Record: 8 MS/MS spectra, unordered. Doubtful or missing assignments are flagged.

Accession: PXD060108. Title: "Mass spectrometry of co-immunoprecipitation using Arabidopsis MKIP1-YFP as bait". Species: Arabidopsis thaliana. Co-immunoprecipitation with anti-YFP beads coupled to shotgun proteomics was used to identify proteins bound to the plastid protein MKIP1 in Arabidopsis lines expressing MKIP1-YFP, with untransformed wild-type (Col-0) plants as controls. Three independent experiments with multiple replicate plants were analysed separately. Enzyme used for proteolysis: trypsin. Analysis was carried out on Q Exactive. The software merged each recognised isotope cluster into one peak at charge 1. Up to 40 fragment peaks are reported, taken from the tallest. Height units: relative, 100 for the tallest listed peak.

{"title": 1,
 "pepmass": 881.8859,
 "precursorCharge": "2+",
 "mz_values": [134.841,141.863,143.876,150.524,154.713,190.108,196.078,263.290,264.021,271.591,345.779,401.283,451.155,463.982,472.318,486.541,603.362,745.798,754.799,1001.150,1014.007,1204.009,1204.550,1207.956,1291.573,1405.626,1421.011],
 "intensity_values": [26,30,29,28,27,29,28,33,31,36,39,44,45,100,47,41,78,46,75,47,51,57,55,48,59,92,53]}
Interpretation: DNQNSDQNDEMALIR
Estimated probability: 90%
Mods: none; Elemental formula: C68H111N23O30S; Precursor mass error: -0.9 ppm; Share of listed intensity explained: 29%; Species: Arabidopsis thaliana
Fragment matches: 401.283 = y3, 472.318 = y4, 603.362 = y5, 1204.550 = y10, 1291.573 = y11, 1405.626 = y12

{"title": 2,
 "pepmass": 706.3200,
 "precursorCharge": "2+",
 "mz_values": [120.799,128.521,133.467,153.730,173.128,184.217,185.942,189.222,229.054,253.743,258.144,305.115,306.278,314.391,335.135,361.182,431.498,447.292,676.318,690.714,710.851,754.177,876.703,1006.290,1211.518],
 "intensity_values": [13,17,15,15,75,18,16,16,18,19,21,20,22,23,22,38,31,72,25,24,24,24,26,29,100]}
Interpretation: SIGADYEVTDGER
Estimated probability: 90%
Mods: none; Elemental formula: C58H90N16O25; Precursor mass error: -0.6 ppm; Share of listed intensity explained: 36%
Fragment matches: 173.128 = a2, 258.144 = b3, 361.182 = y3, 676.318 = y6, 1211.518 = y11

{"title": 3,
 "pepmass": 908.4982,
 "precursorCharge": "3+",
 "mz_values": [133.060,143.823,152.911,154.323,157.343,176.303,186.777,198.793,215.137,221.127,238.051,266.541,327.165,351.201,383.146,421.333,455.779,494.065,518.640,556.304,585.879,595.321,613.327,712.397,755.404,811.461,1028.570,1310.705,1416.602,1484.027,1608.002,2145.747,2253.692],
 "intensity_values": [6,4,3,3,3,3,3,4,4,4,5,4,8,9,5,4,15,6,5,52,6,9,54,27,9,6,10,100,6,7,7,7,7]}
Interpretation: FTPTQVGAIISGIQPGLTMVVGPPGTGK
Estimated probability: 60%
Fragment matches: 215.137 = LT internal, 221.127 = a2, 327.165 = PTQ internal, 351.201 = VGPP internal, 556.304 = y6, 595.321 = y7-H2O, 613.327 = y7, 712.397 = y8, 811.461 = y9, 1028.570 = b10, 1310.705 = y14

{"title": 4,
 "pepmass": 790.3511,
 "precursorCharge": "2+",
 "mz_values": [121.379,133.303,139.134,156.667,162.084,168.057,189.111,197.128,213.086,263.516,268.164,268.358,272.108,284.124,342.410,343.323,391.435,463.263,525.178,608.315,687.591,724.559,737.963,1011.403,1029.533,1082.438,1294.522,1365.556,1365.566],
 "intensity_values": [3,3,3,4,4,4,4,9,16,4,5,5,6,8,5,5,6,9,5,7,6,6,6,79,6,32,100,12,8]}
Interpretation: ITAPDAPYDDDQMK
Estimated probability: 90%
Mods: none; Elemental formula: C67H102N16O26S; Precursor mass error: +0.3 ppm; Share of listed intensity explained: 69%
Fragment matches: 197.128 = b2-H2O, 213.086 = PD internal, 268.164 = b3-H2O, 284.124 = APD internal, 1011.403 = y8, 1082.438 = y9, 1294.522 = y11, 1365.566 = y12

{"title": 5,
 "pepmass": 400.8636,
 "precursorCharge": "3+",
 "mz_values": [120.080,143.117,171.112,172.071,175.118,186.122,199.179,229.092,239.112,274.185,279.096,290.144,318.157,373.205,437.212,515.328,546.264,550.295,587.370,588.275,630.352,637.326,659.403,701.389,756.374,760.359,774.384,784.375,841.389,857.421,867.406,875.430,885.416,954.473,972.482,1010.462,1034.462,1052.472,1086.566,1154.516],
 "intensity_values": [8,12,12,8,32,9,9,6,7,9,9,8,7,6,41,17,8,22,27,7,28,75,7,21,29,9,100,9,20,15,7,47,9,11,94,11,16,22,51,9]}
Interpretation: GGNPTHSIFDR
Estimated probability: 99%
Mods: none; Elemental formula: C51H77N17O17; Precursor mass error: +0.5 ppm; Share of listed intensity explained: 59%
Fragment matches: 120.080 = imm F, 172.071 = GN internal, 175.118 = y1, 229.092 = b3, 239.112 = TH internal, 290.144 = y2, 437.212 = y3, 550.295 = y4, 637.326 = y5, 756.374 = y6-H2O, 774.384 = y6, 857.421 = y7-H2O, 875.430 = y7, 954.473 = y8-H2O, 972.482 = y8

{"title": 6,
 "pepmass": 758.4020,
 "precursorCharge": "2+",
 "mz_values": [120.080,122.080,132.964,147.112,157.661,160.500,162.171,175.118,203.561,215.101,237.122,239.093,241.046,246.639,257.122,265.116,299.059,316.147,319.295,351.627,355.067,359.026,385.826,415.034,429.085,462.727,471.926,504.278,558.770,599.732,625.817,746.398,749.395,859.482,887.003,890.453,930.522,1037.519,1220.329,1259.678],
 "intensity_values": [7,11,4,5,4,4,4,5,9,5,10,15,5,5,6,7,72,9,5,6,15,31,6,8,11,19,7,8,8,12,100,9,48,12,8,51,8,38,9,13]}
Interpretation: QQLSEALELAQGTK
Estimated probability: 90%
Mods: none; Elemental formula: C64H110N18O24; Precursor mass error: -3.0 ppm; Share of listed intensity explained: 18%
Fragment matches: 147.112 = y1, 257.122 = b2, 504.278 = y5, 746.398 = y7, 749.395 = precursor-H2O^2, 859.482 = y8, 930.522 = y9, 1259.678 = y12

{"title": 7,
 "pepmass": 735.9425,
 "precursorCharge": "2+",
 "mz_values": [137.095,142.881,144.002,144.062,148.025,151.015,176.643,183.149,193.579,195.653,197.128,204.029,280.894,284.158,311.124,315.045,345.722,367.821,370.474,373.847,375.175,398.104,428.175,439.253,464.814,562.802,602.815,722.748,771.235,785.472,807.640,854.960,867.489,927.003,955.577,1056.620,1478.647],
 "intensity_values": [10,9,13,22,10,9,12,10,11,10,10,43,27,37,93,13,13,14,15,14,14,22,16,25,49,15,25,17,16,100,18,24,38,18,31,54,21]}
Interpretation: LTSLTGLPLSDLLK
Estimated probability: 60%
Fragment matches: 197.128 = b2-H2O, 284.158 = b3-H2O, 785.472 = y7, 955.577 = y9, 1056.620 = y10

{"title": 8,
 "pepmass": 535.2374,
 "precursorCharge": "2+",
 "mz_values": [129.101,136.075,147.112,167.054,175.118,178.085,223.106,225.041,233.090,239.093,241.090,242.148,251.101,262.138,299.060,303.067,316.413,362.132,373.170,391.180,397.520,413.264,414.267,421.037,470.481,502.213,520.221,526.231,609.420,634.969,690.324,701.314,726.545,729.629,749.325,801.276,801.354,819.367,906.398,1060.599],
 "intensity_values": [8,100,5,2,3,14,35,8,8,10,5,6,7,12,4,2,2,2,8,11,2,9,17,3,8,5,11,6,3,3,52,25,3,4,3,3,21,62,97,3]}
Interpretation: YSEGLEEDK
Estimated probability: 99%
Mods: none; Elemental formula: C45H68N10O20; Precursor mass error: -0.8 ppm; Share of listed intensity explained: 76%; Species: Arabidopsis thaliana
Fragment matches: 129.101 = y1-H2O, 136.075 = imm Y, 147.112 = y1, 223.106 = a2, 233.090 = b2-H2O, 251.101 = b2, 262.138 = y2, 362.132 = b3-H2O, 373.170 = y3-H2O, 391.180 = y3, 502.213 = y4-H2O, 520.221 = y4, 526.231 = precursor-H2O^2, 690.324 = y6, 801.354 = y7-H2O, 819.367 = y7, 906.398 = y8